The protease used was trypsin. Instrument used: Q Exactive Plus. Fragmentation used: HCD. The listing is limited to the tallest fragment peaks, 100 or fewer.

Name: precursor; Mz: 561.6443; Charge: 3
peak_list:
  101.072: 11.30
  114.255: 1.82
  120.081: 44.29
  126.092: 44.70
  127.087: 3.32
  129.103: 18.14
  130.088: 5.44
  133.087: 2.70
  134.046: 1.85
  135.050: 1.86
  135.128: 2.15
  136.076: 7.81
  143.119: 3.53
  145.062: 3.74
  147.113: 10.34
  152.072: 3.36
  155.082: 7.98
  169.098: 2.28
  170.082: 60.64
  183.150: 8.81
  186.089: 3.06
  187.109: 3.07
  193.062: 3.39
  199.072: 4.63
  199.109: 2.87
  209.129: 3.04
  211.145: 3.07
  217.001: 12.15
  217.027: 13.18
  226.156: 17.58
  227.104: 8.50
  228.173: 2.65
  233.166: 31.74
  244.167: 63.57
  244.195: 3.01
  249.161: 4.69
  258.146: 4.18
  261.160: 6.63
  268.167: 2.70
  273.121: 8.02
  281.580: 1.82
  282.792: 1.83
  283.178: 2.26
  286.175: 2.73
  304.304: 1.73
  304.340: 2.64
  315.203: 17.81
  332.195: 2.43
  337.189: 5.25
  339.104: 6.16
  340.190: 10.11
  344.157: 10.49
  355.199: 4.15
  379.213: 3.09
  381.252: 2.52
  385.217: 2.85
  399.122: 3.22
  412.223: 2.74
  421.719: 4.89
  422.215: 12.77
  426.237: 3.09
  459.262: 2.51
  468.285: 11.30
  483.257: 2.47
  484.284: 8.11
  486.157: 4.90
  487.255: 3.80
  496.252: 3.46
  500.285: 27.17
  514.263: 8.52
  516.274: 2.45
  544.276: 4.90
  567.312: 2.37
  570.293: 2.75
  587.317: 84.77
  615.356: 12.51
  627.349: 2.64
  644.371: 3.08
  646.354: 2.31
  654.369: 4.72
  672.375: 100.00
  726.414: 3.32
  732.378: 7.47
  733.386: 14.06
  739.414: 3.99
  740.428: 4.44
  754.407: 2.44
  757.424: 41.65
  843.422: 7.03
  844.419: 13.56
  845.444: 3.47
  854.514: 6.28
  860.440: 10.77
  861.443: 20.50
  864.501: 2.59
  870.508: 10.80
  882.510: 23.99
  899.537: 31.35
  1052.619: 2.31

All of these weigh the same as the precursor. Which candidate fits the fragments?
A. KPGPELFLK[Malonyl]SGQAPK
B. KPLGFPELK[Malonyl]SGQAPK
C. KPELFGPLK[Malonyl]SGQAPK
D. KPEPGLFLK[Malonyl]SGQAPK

Option C, KPELFGPLK[Malonyl]SGQAPK. b and y ions matched in the spectrum: 9 for A, 8 for B, 12 for C and 9 for D.

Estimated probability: 99%
Marked peaks: b6 at 672.375, y6 at 587.317, y2 at 244.167, imm(F) at 120.081, int LF-CO at 233.166, y5 at 500.285, b8 at 882.510, y1-H2O at 129.103, y3 at 315.203, b2 at 226.156, b5 at 615.356, imm(Q) at 101.072, b4 at 468.285, int SGQA at 344.157, y1 at 147.113, int PEL at 340.190, int PL-CO at 183.150, int PE at 227.104, int SGQ at 273.121, int GP at 155.082, int LF at 261.160, a8 at 854.514, y1-NH3 at 130.088, b3-H2O at 337.189, int PELFG at 544.276, b6-H2O at 654.369, b3 at 355.199, int PELF at 487.255, int SG at 145.062, int GP-CO at 127.087, y4-NH3 at 426.237, a6 at 644.371, int PL at 211.145, int GQ at 186.089, b2-NH3 at 209.129, int PE-CO at 199.109, b7(2+) at 385.217, y6-NH3 at 570.293, int GPL at 268.167, b8-H2O at 864.501, y5-NH3 at 483.257, b3-H2O(2+) at 169.098